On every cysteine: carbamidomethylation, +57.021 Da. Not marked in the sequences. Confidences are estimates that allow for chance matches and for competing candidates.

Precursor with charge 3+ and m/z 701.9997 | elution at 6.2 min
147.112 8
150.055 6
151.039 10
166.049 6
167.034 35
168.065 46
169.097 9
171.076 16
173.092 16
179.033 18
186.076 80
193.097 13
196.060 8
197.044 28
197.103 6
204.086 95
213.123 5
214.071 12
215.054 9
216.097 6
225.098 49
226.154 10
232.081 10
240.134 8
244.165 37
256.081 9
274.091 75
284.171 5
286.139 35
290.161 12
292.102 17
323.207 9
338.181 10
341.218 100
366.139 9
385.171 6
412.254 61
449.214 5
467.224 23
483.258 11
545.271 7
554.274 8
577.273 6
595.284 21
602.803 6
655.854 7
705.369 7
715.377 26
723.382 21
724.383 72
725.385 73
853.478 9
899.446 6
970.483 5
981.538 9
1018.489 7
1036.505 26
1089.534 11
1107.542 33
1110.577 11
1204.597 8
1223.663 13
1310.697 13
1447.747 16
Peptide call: HSLEQKPTDAPPK and O-linked sugar of composition HexNAc1Hex1NeuAc1 (+656.228 Da), position not fixed by the fragments [strong, 90%]
Peak labels: 147.112 is y1+ | 168.065 is HexNAc-2H2O | 169.097 is int(AP) | 186.076 is HexNAc-H2O | 197.103 is a2+ | 204.086 is HexNAc | 225.098 is b2+ | 226.154 is y2-H2O+ | 244.165 is y2+ | 274.091 is NeuAc-H2O | 292.102 is NeuAc | 323.207 is y3-H2O+ | 338.181 is b3+ | 341.218 is y3+ | 366.139 is HexHexNAc | 385.171 is int(PTDA) | 412.254 is y4+ | 449.214 is b4-H2O+ | 467.224 is b4+ | 483.258 is Y0+++ | 545.271 is b10-H2O++ | 554.274 is b10++ | 577.273 is b5-H2O+ | 595.284 is b5+ | 602.803 is b11++ | 655.854 is y12++ | 705.369 is b6-H2O+ | 723.382 is b6+ | 724.383 is Y0++ | 725.385 is y7+ | 853.478 is y8+ | 981.538 is y9+ | 1018.489 is b9-H2O+ | 1036.505 is b9+ | 1089.534 is b10-H2O+ | 1107.542 is b10+ | 1110.577 is y10+ | 1204.597 is b11+ | 1223.663 is y11+ | 1310.697 is y12+ | 1447.747 is Y0+

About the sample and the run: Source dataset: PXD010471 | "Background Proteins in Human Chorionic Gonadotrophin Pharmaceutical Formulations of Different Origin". The specimen is from Homo sapiens. Digestion protease: trypsin. Data were collected with HCD fragmentation on Q Exactive.